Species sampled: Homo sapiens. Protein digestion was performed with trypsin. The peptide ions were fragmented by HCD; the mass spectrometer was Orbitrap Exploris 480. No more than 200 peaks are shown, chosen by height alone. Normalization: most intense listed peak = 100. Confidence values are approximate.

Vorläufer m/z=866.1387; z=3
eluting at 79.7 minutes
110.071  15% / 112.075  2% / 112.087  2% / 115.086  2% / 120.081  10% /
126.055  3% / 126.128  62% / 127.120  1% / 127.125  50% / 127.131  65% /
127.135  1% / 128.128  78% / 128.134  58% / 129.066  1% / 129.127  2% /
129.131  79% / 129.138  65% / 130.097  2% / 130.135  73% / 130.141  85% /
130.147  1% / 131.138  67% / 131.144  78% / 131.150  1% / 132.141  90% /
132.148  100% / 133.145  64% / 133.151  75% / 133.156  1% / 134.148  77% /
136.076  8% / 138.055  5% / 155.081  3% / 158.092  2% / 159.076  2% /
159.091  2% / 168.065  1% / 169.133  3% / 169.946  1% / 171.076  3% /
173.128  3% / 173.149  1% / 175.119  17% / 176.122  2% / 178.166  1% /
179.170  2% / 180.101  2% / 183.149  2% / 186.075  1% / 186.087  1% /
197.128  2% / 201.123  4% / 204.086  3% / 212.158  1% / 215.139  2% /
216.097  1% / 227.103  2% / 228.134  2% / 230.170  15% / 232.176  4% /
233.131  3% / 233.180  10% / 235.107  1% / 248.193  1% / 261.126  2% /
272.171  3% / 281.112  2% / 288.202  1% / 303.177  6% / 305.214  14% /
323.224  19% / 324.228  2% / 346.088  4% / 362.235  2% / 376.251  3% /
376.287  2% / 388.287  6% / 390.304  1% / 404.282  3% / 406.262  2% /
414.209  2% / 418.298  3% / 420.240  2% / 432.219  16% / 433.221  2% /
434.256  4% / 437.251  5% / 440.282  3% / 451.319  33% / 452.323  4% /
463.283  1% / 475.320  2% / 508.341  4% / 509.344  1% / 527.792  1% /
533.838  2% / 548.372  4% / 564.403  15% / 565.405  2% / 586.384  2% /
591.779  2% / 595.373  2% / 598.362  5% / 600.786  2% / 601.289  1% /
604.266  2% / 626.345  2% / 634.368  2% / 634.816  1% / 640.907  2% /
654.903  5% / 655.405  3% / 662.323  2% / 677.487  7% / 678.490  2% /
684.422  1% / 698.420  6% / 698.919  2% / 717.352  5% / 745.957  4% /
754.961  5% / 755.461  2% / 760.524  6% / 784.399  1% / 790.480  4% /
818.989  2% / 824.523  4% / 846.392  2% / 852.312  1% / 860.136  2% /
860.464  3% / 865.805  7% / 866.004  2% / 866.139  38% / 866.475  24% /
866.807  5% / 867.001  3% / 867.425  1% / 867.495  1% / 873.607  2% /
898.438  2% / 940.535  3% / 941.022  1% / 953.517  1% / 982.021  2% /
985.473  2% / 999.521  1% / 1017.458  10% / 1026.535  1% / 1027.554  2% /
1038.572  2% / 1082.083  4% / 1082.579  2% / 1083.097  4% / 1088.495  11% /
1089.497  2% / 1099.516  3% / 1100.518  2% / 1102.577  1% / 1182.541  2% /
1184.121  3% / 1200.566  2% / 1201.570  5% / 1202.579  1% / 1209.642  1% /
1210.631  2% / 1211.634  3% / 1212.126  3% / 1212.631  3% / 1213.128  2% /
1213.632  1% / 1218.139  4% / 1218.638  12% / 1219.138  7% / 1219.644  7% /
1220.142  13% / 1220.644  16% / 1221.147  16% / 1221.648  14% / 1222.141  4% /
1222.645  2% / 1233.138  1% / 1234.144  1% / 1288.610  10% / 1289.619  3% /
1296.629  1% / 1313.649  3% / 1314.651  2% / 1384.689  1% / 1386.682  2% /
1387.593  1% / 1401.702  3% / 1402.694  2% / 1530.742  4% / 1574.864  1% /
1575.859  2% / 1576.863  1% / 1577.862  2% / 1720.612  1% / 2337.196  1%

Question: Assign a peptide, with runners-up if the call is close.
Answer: (tmtpro)-ESLK(tmtpro)ELSLAGNELGDEGAR
Reliability: 0.99

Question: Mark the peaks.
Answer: tag reporter at 132.148; tag reporter at 132.141; tag reporter at 130.141; tag reporter at 129.131; tag reporter at 128.128; tag reporter at 131.144; tag reporter at 134.148; tag reporter at 133.151; tag reporter at 130.135; tag reporter at 131.138; tag reporter at 129.138; tag reporter at 127.131; tag reporter at 133.145; tag reporter at 126.128; tag reporter at 128.134; tag reporter at 127.125; prec+++ at 866.139; prec+++ isotope at 866.475; y1 at 175.119; y4 at 432.219; tag ion at 305.214; y11 at 1088.495; y13 at 1288.610; y10 at 1017.458; b7++ at 698.420; y3 at 303.177; y12 at 1201.570; b5++ at 598.362; b6++ at 654.903; y7 at 717.352; prec+++ 2nd isotope at 866.807; b8++ at 754.961; b1 at 434.256; b15++ at 1083.097; b8-H2O++ at 745.957; b9++ at 790.480; y18++ at 1082.083; y15 at 1530.742; y13 isotope at 1289.619; b12++ at 940.535; b6++ isotope at 655.405; y14 at 1401.702; prec-H2O+++ isotope at 860.464; b7++ isotope at 698.919; y6 at 604.266; y11 isotope at 1089.497; y1-NH3 at 158.092; b8++ isotope at 755.461; y18++ isotope at 1082.579; a1 at 406.262; prec-H2O+++ at 860.136; tag reporter at 129.127; immonium R-NH3 at 112.087; y4 isotope at 433.221; y16++ at 982.021; y8 at 846.392; y4-H2O at 414.209; y17++ at 1038.572; b4++ at 533.838; y1 isotope at 176.122; b3 at 634.368; b10++ at 818.989; y14 isotope at 1402.694; tag reporter at 127.120; tag reporter at 127.135; tag reporter at 133.156; y12 isotope at 1202.579; tag reporter at 131.150; tag reporter at 130.147

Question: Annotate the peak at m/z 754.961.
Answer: m/z 754.961 is assigned as b8++, that is, the first 8 residues (ESLKELSL), charge 2+.

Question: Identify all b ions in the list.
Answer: b1, b3, b4, b5, b6, b7, b8, b9, b10, b12 and b15.

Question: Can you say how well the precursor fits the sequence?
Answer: The error is -2.2 ppm relative to the theoretical m/z of 866.1406.

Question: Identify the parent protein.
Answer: Ribonuclease inhibitor (RNH1, P13489), residues 284 to 302.